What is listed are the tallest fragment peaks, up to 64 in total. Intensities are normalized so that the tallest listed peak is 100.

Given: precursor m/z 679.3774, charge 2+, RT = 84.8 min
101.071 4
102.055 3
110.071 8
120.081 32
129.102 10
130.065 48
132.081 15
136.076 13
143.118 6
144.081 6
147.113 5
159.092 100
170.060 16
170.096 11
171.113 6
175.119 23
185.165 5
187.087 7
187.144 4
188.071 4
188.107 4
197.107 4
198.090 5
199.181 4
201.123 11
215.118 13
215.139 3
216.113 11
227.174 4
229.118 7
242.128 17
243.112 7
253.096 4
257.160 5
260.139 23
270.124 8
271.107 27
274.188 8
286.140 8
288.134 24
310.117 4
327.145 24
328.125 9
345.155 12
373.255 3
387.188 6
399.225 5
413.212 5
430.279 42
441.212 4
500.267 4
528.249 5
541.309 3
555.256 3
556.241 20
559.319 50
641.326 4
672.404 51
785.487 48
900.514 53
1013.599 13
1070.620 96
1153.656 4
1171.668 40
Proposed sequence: WTGLDLIEGVVR
Confidence in the match: confident
Modifications: none; Molecular formula: C62H100N16O18; Explained intensity: 67%; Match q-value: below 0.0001; Precursor neutral mass: 1356.740 Da
Marked peaks: E immonium 102.055; internal-GL-CO 143.118; W immonium 159.092; internal-GL 171.113; y1 175.119; internal-LI-CO 199.181; internal-LD-CO 201.123; internal-LI 227.174; internal-LD 229.118; y2-NH3 257.160; a2 260.139; b2-H2O 270.124; y2 274.188; internal-GLD 286.140; b2 288.134; b3-H2O 327.145; b3 345.155; y3 373.255; internal-TGLD 387.188; internal-GLDL 399.225; y4 430.279; y5-H2O 541.309; b5-H2O 555.256; y5 559.319; y6 672.404; y7 785.487; y8 900.514; y9 1013.599; y10 1070.620; y11-H2O 1153.656; y11 1171.668

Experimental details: The sample was sourced from Drosophila melanogaster. Digested with trypsin. Setup: Q Exactive, HCD.